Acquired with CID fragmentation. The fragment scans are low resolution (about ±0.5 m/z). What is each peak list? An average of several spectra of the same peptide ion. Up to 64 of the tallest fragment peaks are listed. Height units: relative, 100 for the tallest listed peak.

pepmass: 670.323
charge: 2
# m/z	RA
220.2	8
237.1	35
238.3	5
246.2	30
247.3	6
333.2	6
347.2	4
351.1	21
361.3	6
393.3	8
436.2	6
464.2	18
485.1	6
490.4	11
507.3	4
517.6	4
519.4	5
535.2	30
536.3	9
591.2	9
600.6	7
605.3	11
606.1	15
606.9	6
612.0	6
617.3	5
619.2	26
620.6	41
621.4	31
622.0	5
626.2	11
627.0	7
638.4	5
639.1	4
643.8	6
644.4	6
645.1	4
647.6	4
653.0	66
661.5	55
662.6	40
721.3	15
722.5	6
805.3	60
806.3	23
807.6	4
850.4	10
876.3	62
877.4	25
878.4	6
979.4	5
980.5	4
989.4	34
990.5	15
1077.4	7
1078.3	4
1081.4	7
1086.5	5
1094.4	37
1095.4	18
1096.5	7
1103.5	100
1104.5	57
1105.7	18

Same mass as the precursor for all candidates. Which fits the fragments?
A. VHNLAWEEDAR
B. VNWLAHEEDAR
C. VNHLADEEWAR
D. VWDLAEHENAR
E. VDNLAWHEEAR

A, that is, VHNLAWEEDAR. Matched b and y ion counts: 17 for A, 9 for B, 9 for C, 6 for D and 3 for E.

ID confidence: 0.99
Fragment ions:
- b2, 237.1
- y2, 246.2
- b3-H2O, 333.2
- b3, 351.1
- a4, 436.2
- b4, 464.2
- a5, 507.3
- b5, 535.2
- b5 13C, 536.3
- y5, 619.2
- y10 2+, 620.6
- prec-H2O 2+, 661.5
- b6, 721.3
- y6, 805.3
- y6 13C, 806.3
- b7, 850.4
- y7, 876.3
- y7 13C, 877.4
- b8, 979.4
- y8, 989.4
- y8 13C, 990.5
- b9-NH3, 1077.4
- b9-NH3 13C, 1078.3
- y9-NH3, 1086.5
- b9, 1094.4
- b9 13C, 1095.4
- y9, 1103.5
- y9 13C, 1104.5